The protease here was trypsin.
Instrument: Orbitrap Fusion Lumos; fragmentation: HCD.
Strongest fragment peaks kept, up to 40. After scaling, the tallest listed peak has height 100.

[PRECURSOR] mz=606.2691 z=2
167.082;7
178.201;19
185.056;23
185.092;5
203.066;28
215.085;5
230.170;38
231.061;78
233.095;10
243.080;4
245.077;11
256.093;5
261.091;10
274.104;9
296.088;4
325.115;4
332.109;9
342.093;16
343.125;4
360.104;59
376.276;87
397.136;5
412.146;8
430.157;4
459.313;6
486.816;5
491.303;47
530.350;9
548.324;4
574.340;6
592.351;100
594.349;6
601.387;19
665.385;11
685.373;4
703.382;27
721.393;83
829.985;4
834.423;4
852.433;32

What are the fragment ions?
[(376.28, "y1+ +K(tmt)"), (491.30, "y2+ +D"), (592.35, "y3+ +T"), (721.39, "y4+ +E"), (852.43, "y5+ +M"), (231.06, "b2+ +DD"), (360.10, "b3+ +E"), (574.34, "y3-H2O+"), (703.38, "y4-H2O+"), (834.42, "y5-H2O+"), (342.09, "b3-H2O+"), (203.07, "a2+"), (332.11, "a3+"), (233.10, "EM-CO internal"), (243.08, "EM-H2O internal"), (245.08, "DE internal"), (261.09, "EM internal"), (230.17, "whole tag")]

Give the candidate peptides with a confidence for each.
* DDEMETDK(tmt) [firm, 99%]

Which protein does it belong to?
Proteasome activator complex subunit 2 (Psme2, P97372), residues 75 to 82.

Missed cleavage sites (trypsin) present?
There are none.

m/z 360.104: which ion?
It is b3+ at m/z 360.104: the first 3 residues (DDE), charge 1+.